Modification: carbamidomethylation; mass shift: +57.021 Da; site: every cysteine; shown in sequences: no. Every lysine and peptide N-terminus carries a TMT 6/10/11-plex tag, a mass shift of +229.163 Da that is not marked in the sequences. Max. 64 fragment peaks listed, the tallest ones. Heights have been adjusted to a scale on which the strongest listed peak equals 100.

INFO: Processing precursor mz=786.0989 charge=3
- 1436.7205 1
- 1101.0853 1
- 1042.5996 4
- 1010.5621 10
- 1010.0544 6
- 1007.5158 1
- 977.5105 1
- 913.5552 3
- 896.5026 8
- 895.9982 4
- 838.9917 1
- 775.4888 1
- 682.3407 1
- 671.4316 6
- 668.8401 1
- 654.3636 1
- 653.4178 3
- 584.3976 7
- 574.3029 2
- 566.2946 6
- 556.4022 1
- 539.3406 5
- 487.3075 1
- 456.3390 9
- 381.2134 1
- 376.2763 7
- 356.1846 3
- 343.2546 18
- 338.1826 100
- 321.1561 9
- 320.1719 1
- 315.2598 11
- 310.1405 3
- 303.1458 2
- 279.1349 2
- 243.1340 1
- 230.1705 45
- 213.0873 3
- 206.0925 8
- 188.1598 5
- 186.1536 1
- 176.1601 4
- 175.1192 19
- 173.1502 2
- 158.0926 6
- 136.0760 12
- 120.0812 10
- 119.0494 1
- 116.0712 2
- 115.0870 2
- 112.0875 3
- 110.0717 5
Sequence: LLQSLEEFKEDIDYR
Reliability: 99%
Competing matches: none close
Formula: C101[13C]8H172N22[15N]2O33
Calculated monoisotopic mass: 2355.2728 Da
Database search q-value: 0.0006
Order not shown by the fragments: L5-E6, F8-D11, I12-D13
Identified fragments: y1 175.1192, y2 338.1826, y4 566.2946, y14++ 1007.5158, b1 343.2546, b2 456.3390, b3 584.3976, b4 671.4316, b6 913.5552, b7 1042.5996, b11++ 895.9982, b13++ 1010.0544, y1-NH3 158.0926, y2-H2O 320.1719, y2-NH3 321.1561, b4-H2O 653.4178, a1 315.2598, a3 556.4022, int LE 243.1340, int KE 487.3075, imm R-NH3 112.0875, imm F 120.0812, imm Y 136.0760, whole tag 230.1705, b11++ iso1 896.5026, b13++ iso1 1010.5621

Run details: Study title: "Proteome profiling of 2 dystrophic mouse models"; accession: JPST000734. The analysed material came from Mus musculus. Experimental condition: strain: C57BL/6 background; material: tibialis anterior muscle; health: mixed: healthy and Duchenne muscular dystrophy models; time: 80 weeks of age; multiplexed genotypes: wild type, mdx, mdx52 (3 mice each); fraction: IEF fraction 32. The sample was digested using trypsin. Spectra were recorded on Q Exactive using HCD fragmentation.